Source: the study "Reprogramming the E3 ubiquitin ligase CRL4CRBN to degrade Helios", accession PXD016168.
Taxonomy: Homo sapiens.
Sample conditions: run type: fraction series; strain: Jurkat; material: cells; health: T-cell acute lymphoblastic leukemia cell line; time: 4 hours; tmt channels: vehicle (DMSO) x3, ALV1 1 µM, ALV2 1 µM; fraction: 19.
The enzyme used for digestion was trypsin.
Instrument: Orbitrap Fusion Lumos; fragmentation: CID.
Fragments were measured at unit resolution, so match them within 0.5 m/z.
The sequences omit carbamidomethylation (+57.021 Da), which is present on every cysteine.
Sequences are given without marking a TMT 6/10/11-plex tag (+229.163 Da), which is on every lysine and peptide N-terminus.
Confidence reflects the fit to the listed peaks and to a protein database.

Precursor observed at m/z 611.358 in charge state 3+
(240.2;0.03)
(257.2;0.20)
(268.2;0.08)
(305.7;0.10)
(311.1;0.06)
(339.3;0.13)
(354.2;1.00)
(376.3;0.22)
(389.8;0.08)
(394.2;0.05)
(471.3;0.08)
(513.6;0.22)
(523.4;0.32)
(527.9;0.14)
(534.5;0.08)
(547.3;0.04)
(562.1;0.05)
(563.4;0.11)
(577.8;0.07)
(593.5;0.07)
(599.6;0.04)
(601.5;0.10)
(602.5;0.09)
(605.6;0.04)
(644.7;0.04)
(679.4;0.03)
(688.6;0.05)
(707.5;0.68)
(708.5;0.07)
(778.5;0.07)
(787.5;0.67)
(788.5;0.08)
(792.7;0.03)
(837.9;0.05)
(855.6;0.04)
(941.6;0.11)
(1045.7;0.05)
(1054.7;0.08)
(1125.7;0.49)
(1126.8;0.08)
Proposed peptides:
* SGNLWPGLAPPHK: 0.99
Mods: only the fixed ones
Elemental formula: C80[13C]8H136N20[15N]2O20
Explained intensity: 83%
Backbone bonds with an ion: 8 of 12
From protein: Ubiquitin carboxyl-terminal hydrolase 33 (USP33, Q8TEY7)
Position in protein: 443-455
Protein's organism: Homo sapiens
Fragment matches: y4++ 354.2 | y4+ 707.5 | b5+ 787.5 | b9+ 1125.7 | y8++ 523.4 | y2+ 513.6 | y1+ 376.3 | y2++ 257.2 | b8++ 527.9 | b9++ 563.4 | b7+ 941.6 | b4+ 601.5 | y3++ 305.7 | b9+ isotope 1126.8 | b5+ isotope 788.5 | y5++ 389.8 | b8+ 1054.7 | y5+ 778.5 | y4+ isotope 708.5 | y3-NH3+ 593.5 | y8+ 1045.7 | parent-H2O+++ 605.6